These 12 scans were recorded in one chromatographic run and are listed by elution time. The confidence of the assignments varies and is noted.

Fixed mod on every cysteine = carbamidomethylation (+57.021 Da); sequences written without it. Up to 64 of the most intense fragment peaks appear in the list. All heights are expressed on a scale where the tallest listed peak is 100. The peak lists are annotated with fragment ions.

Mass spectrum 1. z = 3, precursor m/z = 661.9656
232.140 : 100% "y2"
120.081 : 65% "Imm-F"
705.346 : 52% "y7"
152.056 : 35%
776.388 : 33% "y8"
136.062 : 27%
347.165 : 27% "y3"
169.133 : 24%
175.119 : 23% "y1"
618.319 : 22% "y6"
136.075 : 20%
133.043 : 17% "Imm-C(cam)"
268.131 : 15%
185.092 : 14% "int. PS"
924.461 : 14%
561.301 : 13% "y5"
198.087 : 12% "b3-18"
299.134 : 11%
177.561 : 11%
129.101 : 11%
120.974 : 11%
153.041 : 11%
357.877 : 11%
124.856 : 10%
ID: GSAPSTTANNCFASGTIN(deam)GR
Estimated probability: 0.90

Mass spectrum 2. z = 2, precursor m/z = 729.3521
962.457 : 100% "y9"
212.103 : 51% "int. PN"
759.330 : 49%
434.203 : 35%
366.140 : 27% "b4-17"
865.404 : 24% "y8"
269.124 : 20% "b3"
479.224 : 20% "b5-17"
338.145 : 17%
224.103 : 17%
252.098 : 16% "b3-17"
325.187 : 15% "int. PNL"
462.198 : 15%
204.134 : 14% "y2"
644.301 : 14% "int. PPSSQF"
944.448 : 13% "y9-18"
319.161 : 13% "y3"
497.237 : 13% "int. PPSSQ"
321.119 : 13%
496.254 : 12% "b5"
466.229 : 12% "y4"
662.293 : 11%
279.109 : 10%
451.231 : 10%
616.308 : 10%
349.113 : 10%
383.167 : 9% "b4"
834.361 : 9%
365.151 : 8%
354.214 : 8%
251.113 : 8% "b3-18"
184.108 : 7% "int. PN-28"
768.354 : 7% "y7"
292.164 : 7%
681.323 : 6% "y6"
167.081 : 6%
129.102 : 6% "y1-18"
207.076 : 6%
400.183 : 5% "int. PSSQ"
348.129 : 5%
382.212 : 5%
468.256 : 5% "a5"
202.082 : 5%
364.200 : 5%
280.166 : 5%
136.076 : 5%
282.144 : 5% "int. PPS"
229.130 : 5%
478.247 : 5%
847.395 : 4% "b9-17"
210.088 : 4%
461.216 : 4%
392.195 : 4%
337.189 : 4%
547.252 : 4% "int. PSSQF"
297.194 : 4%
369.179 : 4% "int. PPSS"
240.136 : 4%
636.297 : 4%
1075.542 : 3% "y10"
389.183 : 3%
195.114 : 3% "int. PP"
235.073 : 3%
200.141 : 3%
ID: NGPNLPPSSQFN(deam)GK
Estimated probability: 0.95

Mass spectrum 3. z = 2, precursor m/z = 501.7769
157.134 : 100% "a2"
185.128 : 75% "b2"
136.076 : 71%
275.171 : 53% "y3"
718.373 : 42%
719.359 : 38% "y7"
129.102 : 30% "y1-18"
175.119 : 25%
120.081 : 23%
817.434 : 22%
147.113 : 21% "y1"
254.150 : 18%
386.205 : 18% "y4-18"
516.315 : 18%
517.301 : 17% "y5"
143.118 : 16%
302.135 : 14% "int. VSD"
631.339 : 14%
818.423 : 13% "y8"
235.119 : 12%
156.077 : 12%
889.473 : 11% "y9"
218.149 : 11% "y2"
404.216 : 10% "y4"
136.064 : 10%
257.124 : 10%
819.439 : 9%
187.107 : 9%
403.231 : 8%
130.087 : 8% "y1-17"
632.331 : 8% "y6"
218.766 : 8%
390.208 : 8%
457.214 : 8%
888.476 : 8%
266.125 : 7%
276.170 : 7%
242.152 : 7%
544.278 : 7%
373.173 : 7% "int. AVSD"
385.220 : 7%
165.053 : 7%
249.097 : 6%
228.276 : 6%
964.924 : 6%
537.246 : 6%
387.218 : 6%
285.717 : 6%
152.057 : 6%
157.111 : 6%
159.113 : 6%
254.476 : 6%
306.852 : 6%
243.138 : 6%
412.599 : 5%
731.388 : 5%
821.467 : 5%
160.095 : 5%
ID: LAVSDLQ(deam)GAK
Estimated probability: 0.35
Alternatives: anything else [0.65]

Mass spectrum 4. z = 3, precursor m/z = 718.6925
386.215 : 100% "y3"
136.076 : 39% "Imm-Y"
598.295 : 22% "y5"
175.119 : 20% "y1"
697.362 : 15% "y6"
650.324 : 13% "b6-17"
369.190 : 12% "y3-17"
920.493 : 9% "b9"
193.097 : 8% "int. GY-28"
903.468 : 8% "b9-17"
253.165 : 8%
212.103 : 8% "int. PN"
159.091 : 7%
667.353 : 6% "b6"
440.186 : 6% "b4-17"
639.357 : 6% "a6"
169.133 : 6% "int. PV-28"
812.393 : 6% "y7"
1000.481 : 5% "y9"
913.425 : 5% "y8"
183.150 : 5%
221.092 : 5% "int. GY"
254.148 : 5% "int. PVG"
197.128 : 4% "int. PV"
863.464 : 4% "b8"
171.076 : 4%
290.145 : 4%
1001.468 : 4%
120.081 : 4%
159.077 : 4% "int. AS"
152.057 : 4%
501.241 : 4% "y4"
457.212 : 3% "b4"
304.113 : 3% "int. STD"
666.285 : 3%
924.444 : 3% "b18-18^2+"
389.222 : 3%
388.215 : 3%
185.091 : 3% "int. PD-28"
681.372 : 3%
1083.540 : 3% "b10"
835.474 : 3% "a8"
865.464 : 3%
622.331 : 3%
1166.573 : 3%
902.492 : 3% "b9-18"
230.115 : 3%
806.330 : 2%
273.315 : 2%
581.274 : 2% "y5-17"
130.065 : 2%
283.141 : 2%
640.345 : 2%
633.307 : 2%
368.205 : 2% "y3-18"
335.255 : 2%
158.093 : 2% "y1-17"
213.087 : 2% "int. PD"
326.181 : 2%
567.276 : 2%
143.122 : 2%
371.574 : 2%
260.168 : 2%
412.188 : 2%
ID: QN(deam)GRPIPVGYASTDVPDPNR
Estimated probability: 0.99

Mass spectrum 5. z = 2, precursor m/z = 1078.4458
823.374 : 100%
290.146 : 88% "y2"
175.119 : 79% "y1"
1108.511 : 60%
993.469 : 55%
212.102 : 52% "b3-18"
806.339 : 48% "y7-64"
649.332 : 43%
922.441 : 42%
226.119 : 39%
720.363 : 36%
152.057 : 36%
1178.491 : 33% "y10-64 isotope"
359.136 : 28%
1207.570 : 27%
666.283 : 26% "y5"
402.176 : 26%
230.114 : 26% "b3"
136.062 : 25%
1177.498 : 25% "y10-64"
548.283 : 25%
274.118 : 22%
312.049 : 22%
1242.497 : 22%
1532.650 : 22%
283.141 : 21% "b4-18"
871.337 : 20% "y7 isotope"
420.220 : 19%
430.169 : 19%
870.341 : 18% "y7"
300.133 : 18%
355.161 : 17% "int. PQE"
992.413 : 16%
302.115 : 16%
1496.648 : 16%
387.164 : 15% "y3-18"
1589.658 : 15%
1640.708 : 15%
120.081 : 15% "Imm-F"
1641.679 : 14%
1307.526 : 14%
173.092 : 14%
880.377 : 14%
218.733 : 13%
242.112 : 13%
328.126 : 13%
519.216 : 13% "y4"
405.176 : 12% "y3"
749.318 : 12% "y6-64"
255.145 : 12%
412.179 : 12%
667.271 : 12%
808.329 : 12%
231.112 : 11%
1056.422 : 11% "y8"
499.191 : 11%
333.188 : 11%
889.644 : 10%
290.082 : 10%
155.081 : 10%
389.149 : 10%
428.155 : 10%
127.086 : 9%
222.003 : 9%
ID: GATASN(deam)GPQEGQWGM(ox)FNDDR as its M+1 isotope
Estimated probability: 0.60
Alternatives: GATASNGPQEGQ(deam)WGM(ox)FNDDR as its M+1 isotope [0.30]; anything else [0.10]

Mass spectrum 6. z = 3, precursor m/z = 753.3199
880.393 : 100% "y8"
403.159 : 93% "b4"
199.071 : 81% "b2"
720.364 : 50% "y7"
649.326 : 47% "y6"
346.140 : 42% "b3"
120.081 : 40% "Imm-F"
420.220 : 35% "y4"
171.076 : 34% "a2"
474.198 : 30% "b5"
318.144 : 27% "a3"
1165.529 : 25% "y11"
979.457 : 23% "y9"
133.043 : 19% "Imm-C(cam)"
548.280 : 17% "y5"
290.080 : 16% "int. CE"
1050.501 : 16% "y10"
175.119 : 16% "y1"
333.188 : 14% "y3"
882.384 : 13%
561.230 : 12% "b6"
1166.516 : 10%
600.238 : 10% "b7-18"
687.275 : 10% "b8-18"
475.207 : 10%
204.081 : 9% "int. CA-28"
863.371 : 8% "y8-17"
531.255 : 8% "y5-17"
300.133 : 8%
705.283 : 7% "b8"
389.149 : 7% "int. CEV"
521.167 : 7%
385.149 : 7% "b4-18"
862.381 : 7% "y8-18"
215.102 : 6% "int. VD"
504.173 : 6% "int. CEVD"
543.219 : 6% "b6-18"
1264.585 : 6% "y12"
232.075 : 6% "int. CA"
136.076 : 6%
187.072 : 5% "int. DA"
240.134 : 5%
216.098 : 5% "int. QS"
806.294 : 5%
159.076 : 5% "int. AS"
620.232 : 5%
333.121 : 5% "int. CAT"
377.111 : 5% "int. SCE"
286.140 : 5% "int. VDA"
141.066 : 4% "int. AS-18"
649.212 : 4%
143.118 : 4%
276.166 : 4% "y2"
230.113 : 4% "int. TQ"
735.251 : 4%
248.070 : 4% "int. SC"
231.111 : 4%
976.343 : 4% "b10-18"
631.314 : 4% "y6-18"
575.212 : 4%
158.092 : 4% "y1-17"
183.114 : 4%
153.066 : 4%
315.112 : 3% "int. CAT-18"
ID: (+26)-DGFGASGSCEVDAVCATQSGTR
Estimated probability: 0.90

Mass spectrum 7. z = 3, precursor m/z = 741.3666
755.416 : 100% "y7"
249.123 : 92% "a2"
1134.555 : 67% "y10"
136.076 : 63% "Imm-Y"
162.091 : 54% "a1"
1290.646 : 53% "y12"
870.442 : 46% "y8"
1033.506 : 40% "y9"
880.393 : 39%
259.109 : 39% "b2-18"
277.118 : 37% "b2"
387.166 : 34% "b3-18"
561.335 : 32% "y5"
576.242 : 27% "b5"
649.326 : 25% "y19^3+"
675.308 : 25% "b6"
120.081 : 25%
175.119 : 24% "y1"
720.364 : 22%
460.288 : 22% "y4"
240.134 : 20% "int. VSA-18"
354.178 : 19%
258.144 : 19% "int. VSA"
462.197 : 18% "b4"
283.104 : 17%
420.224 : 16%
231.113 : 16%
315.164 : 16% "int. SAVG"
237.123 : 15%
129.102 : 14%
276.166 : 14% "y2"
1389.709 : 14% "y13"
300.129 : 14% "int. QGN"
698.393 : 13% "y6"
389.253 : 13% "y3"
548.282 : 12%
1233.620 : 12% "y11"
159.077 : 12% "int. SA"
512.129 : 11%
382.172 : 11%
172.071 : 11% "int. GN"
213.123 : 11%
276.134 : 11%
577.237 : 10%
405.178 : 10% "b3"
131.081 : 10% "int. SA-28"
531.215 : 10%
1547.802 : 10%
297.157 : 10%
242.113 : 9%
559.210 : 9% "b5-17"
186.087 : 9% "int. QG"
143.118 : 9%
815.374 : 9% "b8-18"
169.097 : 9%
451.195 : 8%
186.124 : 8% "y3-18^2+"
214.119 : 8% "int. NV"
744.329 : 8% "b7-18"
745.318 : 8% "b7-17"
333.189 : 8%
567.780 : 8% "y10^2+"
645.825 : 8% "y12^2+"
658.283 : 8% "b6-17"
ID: (+26)-YSQGNVSAVGVTYDGHTALTR
Estimated probability: 0.85
Alternatives: anything else [0.15]

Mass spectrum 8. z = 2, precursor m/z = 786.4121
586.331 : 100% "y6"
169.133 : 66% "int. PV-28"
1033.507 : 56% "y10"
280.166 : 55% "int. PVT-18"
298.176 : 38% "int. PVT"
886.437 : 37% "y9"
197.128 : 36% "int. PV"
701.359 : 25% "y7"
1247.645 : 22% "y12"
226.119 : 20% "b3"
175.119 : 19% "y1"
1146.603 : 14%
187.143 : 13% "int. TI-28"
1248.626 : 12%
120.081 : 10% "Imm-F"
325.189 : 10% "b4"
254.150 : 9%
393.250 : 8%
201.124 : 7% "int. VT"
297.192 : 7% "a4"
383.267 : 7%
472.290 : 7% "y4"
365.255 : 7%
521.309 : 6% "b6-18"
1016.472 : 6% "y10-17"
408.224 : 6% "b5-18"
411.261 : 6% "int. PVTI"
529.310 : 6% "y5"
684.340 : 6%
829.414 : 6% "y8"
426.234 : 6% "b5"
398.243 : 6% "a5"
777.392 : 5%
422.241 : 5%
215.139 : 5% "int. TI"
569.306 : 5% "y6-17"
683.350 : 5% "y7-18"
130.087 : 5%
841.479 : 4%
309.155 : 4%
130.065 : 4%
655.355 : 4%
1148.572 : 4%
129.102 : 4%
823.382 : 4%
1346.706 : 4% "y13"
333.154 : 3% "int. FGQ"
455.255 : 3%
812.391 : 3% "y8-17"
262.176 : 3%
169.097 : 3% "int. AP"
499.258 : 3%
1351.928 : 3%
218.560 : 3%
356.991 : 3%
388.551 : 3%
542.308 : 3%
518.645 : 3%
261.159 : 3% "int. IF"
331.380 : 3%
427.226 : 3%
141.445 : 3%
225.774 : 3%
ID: GAPVTIFGQN(deam)GGPTVR
Estimated probability: 0.99

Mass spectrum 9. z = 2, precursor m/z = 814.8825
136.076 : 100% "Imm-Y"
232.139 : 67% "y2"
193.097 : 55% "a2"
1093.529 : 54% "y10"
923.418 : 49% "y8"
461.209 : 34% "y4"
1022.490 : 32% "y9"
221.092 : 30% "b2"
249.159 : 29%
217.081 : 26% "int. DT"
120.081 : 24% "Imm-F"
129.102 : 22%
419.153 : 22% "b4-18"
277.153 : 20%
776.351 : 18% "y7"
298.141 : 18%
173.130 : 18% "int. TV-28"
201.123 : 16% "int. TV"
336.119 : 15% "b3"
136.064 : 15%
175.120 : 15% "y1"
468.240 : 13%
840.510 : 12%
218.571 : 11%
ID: GYDTVAVFSIDNN(deam)GR
Estimated probability: 0.98

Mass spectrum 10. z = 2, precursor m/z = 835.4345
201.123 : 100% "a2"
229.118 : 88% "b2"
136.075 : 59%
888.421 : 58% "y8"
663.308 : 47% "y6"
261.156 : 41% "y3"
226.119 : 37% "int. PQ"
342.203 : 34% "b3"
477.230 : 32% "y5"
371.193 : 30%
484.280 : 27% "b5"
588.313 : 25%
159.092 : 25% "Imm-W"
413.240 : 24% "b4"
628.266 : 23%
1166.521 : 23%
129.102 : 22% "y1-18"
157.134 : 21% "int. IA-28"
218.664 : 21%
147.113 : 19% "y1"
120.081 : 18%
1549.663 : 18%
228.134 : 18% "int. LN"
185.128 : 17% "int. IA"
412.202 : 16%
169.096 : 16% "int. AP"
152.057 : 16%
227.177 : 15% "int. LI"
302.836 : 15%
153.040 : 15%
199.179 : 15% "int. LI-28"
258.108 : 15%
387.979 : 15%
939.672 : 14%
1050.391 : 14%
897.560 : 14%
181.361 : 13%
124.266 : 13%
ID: DLIAALNAPQWTN(deam)GGK
Estimated probability: 0.98

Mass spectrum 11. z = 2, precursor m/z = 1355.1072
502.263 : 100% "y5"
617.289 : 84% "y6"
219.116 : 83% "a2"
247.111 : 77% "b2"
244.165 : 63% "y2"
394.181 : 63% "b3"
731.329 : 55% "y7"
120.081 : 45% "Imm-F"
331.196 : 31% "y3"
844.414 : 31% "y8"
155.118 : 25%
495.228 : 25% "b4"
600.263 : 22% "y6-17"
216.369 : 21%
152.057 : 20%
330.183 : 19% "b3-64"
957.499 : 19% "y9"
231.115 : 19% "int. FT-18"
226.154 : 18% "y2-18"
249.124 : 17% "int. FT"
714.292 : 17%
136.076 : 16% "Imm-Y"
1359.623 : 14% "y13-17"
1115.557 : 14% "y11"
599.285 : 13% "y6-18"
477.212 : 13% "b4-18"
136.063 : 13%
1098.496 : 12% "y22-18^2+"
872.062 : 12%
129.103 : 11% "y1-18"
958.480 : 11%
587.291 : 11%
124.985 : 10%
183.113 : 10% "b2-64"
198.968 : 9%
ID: M(ox)VFTSSADGGSYICTGTLLNN(deam)GNSPK as its M+1 isotope
Estimated probability: 0.50
Alternatives: anything else [0.50]

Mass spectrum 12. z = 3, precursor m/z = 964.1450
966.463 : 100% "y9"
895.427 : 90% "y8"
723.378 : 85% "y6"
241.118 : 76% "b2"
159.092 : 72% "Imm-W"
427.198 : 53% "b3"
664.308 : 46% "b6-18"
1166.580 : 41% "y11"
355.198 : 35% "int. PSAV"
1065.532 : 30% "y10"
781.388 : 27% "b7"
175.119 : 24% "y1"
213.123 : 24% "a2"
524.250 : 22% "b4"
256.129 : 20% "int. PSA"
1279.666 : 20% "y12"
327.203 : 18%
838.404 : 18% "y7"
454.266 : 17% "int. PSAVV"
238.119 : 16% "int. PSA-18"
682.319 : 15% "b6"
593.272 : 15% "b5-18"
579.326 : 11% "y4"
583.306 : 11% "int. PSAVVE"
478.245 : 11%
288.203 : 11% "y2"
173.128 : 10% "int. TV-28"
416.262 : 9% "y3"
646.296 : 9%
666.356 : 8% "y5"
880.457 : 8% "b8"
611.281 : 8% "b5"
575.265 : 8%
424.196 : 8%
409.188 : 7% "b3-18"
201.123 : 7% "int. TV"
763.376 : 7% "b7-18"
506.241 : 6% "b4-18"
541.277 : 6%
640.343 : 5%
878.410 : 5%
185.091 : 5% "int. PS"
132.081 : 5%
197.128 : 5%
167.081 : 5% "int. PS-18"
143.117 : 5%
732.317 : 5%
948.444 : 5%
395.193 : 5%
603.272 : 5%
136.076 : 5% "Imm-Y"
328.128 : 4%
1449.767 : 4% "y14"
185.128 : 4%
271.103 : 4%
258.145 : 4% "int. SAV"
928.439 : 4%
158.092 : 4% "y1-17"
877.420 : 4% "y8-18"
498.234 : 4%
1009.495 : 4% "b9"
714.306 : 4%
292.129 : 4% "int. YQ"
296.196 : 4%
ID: (+26)-VDWPSAVVEGGSSGSGLLTVAGDGSYQLR
Estimated probability: 0.90

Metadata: The protein sample was treated with trypsin for digestion. Data acquired on Q Exactive HF.